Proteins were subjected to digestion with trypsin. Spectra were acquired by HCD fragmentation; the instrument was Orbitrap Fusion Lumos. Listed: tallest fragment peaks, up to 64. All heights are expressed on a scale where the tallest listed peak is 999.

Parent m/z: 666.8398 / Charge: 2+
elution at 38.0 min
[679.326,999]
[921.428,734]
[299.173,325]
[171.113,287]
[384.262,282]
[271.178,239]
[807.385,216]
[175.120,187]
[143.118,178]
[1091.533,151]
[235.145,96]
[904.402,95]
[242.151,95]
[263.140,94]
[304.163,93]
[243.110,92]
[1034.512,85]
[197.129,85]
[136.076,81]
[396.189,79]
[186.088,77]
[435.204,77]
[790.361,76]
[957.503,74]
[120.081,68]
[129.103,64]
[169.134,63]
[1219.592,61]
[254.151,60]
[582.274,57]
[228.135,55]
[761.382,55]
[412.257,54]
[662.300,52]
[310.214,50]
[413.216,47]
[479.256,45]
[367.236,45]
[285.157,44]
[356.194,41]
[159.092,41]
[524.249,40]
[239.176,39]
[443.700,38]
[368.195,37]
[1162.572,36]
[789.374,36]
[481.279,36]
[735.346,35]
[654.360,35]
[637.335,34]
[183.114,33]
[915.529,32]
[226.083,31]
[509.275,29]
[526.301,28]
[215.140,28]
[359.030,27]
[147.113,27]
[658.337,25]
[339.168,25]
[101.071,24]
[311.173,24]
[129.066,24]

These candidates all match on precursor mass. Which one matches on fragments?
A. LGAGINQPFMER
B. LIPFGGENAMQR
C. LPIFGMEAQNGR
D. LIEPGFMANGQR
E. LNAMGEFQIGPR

Best fit: A

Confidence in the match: 99%
Assignments: 101.071 = Q immonium, 120.081 = F immonium, 129.066 = int. GA, 143.118 = a2, 171.113 = b2, 175.120 = y1, 186.088 = int. GAG, 228.135 = int. IN, 242.151 = b3, 243.110 = int. NQ, 271.178 = a4, 285.157 = int. GIN, 299.173 = b4, 304.163 = y2, 356.194 = int. INQ, 384.262 = a5, 412.257 = b5, 413.216 = int. GINQ, 435.204 = y3, 509.275 = b6-NH3, 526.301 = b6, 582.274 = y4, 637.335 = b7-NH3, 654.360 = b7, 662.300 = y5-NH3, 679.326 = y5, 789.374 = y6-H2O, 790.361 = y6-NH3, 807.385 = y6, 904.402 = y7-NH3, 921.428 = y7, 1034.512 = y8, 1091.533 = y9, 1162.572 = y10, 1219.592 = y11